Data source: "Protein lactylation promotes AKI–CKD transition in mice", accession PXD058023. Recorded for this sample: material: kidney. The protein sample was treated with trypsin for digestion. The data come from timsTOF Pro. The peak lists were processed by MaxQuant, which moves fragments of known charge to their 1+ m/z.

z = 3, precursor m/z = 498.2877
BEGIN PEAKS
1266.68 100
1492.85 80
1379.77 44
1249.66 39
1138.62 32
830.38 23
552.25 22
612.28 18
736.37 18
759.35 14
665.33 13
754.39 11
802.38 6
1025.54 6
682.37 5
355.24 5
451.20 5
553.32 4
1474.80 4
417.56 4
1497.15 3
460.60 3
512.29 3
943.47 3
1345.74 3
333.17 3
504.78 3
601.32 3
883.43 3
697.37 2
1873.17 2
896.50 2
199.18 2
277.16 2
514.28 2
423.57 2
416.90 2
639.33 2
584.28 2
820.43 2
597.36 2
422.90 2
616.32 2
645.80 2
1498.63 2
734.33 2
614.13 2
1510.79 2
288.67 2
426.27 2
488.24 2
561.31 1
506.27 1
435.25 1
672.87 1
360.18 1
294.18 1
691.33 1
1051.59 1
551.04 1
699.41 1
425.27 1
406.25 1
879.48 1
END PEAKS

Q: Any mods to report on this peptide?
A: Yes, the following: hydroxyisobutyrylation on K6.

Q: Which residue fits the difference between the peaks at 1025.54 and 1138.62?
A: Gap of 113.08 observed, consistent with residue mass 113.08 for leucine or isoleucine (L/I).

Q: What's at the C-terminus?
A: Arginine (R).

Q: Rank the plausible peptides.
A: ILQIEK(+86.04)EGAIHR
Confidence: fairly confident
Not ruled out: nothing close

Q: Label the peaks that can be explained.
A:
1266.68: y10
1492.85: precursor
1379.77: y11
1249.66: y10-NH3
1138.62: y9
665.33: y6-NH3
1025.54: y8
682.37: y6
355.24: b3
553.32: y5
460.60: y11 3+
333.17: y6-NH3 2+
896.50: y7
199.18: a2
277.16: y5 2+
597.36: b5
406.25: b6 2+
879.48: y7-NH3